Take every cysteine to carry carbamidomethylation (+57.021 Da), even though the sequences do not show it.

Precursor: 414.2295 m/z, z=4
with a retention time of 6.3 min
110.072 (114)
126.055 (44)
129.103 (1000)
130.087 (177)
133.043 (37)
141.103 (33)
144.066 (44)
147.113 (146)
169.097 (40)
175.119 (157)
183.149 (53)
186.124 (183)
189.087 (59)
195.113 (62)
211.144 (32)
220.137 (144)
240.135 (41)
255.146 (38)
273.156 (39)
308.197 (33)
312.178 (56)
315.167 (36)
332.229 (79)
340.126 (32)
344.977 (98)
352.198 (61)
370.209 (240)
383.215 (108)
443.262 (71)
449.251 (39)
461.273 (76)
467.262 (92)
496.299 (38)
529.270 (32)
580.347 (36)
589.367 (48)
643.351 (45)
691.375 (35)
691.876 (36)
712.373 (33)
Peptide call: SGKPPLQNNEKEGKK
Reliability: firm
Mods: none; Elemental formula: C70H120N22O24; Calculated monoisotopic mass: 1652.8846 Da; Matched intensity: 61%; Backbone bonds with an ion: 8 of 14; Protein: ATP-binding cassette sub-family D member 3 (Abcd3, P55096); Observed mass: 1652.889 Da; Order not shown by the fragments: S1-K3, Q7-E10, G13-K14
Interpreted peaks: 129.103 = y(1)-H2O; 130.087 = y(1)-NH3; 147.113 = y(1); 255.146 = b(3)-H2O; 273.156 = b(3); 308.197 = int(PPL); 315.167 = int(KEG); 332.229 = y(3); 352.198 = b(4)-H2O; 370.209 = b(4); 443.262 = y(4)-H2O; 449.251 = b(5)-H2O; 461.273 = y(4); 467.262 = b(5); 529.270 = y(9)-NH3²⁺; 580.347 = b(6); 589.367 = y(5); 691.375 = y(12)²⁺; 691.876 = y(12)²⁺ isotope

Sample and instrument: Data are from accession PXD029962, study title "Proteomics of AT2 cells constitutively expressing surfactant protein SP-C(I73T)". Sample from Mus musculus. AT2 cells isolated, proteins extracted by MPLEx, reduced, alkylated, trypsin digested, C18 desalted; nanoLC (70 cm C18) on Q Exactive HF-X, data-dependent HCD, label-free. Experimental condition: strain: C57BL/6J; material: isolated lung alveolar type 2 cells; genotype: Sftpc I73T knock-in with Emc3 deletion in AT2 cells (I73T/CreERT;Emc3 flox/flox). The enzyme used for digestion was trypsin. Ions fragmented via HCD.